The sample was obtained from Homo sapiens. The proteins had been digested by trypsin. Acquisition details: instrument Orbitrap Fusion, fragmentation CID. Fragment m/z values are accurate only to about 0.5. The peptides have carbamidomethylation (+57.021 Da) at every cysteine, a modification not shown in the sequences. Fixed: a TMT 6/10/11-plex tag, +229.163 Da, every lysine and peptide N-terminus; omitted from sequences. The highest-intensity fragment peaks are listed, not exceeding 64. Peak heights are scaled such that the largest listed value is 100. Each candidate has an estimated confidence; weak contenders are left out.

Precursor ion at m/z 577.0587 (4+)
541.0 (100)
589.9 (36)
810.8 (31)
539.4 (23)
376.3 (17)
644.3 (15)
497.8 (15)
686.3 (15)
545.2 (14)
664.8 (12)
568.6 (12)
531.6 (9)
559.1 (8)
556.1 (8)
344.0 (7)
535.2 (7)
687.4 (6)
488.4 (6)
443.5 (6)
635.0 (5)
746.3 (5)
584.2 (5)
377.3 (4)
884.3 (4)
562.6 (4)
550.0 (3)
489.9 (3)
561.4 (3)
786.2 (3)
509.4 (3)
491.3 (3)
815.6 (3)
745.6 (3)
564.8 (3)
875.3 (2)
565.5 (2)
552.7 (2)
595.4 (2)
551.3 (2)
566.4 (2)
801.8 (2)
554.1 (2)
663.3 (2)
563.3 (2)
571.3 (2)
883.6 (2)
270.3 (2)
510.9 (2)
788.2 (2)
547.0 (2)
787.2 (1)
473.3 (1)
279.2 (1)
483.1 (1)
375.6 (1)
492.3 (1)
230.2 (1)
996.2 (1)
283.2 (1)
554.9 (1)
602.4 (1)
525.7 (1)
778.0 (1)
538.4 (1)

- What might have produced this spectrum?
  ARPPGPHSSPNYEFYK
Assignment confidence: 99%

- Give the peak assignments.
  y1 at 376.3, y1 M+1 at 377.3, y5^2+ at 489.9, b12^3+ at 497.8, y2 at 539.4, b13^3+ at 541.0, b9-H2O^2+ at 550.0, b9^2+ at 559.1, b14^3+ at 589.9, y7^2+ at 595.4, b15^3+ at 644.3, b11^2+ at 664.8, y3 at 686.3, y3 M+1 at 687.4, b13^2+ at 810.8, y4 at 815.6

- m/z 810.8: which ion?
  That's b13^2+ at m/z 810.8, in other words the first 13 residues (ARPPGPHSSPNYE), charge 2+.

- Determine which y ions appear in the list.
  y1, y2, y3, y4, y5 and y7.